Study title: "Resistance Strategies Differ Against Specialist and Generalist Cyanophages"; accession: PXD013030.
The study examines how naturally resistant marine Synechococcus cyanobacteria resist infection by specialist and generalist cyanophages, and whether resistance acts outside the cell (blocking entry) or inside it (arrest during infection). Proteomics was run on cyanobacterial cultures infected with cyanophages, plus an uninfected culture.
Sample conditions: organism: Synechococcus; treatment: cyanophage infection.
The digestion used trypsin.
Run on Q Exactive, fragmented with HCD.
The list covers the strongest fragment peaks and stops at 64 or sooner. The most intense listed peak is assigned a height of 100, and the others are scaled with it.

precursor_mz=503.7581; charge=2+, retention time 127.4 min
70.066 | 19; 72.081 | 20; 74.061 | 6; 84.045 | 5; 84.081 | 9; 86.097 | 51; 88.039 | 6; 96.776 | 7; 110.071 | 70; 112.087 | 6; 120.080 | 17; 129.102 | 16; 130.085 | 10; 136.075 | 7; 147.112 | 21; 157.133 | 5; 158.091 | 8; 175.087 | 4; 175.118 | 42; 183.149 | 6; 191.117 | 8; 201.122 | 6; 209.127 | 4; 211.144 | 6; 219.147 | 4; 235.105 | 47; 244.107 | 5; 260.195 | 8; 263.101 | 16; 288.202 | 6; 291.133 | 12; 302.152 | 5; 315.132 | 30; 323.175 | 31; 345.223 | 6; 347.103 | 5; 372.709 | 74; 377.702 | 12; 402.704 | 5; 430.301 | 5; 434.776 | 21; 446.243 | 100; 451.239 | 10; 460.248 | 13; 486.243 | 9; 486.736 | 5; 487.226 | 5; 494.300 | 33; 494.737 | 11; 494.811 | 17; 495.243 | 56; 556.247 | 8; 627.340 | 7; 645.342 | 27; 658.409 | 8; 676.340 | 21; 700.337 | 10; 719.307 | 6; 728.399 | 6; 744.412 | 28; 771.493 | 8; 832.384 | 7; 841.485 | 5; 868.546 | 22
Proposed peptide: DFVH[Carbamidomethyl]YLR (good, 90%)
Chemical formula: C47H67N13O12 | Intensity explained: 59% | Bonds covered: 6 of 6 | Neutral mass: 1005.502 Da | Residues the ladder does not order: none
Annotated peaks:
175.118,y1
288.202,y2
645.342,y4
323.175,y4^2+
744.412,y5
372.709,y5^2+
446.243,y6^2+
263.101,b2
556.247,b4
719.307,b5
832.384,b6
158.091,y1-17
88.039,a1
235.105,a2
495.243,precursor-17^2+
72.081,V immonium
86.097,L/I immonium
110.071,H immonium
112.087,R-17 immonium
120.080,F immonium
136.075,Y immonium